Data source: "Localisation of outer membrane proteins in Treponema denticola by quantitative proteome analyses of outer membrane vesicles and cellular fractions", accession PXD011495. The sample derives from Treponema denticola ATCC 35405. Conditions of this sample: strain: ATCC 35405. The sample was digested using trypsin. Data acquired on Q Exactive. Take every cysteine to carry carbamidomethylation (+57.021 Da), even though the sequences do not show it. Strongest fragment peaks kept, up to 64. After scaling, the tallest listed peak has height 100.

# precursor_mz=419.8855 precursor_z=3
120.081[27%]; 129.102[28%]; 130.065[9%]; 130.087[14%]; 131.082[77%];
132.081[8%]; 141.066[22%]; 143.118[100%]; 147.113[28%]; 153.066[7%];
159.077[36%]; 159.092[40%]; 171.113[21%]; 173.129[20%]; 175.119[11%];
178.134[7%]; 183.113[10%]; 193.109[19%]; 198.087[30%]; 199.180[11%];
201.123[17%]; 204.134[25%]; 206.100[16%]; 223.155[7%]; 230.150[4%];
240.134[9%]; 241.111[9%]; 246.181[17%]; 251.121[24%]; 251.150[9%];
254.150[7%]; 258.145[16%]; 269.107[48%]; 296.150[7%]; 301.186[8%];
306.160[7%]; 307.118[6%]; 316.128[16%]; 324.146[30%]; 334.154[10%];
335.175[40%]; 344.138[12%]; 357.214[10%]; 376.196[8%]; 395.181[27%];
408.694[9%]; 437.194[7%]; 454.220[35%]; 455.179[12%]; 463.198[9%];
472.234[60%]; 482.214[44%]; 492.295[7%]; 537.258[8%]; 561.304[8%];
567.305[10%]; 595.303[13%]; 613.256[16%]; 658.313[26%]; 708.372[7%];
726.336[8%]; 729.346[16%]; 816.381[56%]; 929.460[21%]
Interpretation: ASGILSAWHMGK
ID confidence: very strong, 99%
Modified residues: none
Elemental formula: C56H88N16O15S
Precursor error: +0.9 ppm
Matched intensity: 51%
From protein: Glycine reductase complex protein GrdC (grdC, Q73R51)
Protein positions: 194-205
Organism: Treponema denticola
Assignments:
129.102 y1-H2O
130.087 y1-NH3
131.082 a2
141.066 b2-H2O
147.113 y1
159.077 b2
159.092 immonium W
198.087 b3-H2O
204.134 y2
240.134 internal SGI-H2O
258.145 internal SGI
335.175 y3
395.181 internal AWH
408.694 y7++
454.220 y4-H2O
472.234 y4
482.214 internal SAWH
658.313 y5
729.346 y6
816.381 y7
929.460 y8